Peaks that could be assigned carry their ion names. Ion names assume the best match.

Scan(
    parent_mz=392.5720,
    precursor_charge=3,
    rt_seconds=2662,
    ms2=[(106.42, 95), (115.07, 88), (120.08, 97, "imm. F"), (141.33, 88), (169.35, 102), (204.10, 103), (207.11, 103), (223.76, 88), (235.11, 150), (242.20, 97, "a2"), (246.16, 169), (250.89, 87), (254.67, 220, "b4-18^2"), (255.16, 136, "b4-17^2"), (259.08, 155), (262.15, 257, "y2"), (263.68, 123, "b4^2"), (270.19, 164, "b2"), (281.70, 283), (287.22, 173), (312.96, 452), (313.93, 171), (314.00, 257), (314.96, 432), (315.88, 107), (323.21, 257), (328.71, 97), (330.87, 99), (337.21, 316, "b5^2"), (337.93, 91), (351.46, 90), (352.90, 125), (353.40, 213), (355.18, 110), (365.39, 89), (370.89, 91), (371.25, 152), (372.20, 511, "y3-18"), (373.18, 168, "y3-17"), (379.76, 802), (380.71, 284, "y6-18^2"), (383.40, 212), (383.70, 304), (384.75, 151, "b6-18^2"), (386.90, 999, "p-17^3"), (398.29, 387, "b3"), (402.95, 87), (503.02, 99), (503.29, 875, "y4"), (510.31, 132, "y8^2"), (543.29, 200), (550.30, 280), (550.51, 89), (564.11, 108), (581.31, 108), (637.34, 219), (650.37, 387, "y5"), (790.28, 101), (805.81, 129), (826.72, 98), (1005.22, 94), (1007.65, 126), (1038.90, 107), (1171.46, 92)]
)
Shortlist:
  RIKQFLQSR, secure, 99%
Error: +0.6 ppm
Share of listed intensity explained: 41%
Backbone bonds with an ion: 6 of 8
From protein: Signal transducer and activator of transcription 3 (STAT3, P40763)
Residues: 85-93
Neutral mass: 1174.694 Da
Residues the ladder does not order: L6-Q7, S8-R9

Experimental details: Organism: Homo sapiens. Recorded for this sample: material: peripheral blood mononuclear cells; clinical group: acute myeloid leukemia; extract: HLA-bound peptides (immunoprecipitation). Proteolytic digestion was not part of the sample preparation. Method used for fragmentation: CID.